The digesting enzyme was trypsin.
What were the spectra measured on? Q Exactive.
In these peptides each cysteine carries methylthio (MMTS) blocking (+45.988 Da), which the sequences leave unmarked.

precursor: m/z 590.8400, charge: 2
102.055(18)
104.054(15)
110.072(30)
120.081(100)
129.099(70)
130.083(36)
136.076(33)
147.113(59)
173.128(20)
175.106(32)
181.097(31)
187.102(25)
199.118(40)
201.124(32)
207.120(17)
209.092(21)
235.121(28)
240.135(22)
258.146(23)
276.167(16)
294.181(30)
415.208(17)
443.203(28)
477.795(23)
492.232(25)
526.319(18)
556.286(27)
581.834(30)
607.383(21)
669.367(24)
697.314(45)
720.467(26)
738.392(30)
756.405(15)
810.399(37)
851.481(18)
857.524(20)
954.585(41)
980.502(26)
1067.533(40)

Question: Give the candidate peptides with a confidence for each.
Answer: EPPHLLSLFK - almost certain

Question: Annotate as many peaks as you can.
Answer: 102.055 is a1, 110.072 is Imm-H, 120.081 is Imm-F, 147.113 is y1, 209.092 is b2-H2O, 235.121 is int PH, 294.181 is y2, 443.203 is b4-H2O, 477.795 is y8^2, 526.319 is y9^2, 556.286 is b5-H2O, 581.834 is p-H2O^2, 607.383 is y5, 669.367 is b6-H2O, 720.467 is y6, 756.405 is b7-H2O, 857.524 is y7, 954.585 is y8
Probably co-isolated: ISGLIYEETR/2 at m/z 590.82, with 201.124 is b2, 258.146 is b3, 276.167 is y2, 697.314 is y5, 810.399 is y6, 980.502 is y8, 1067.533 is y9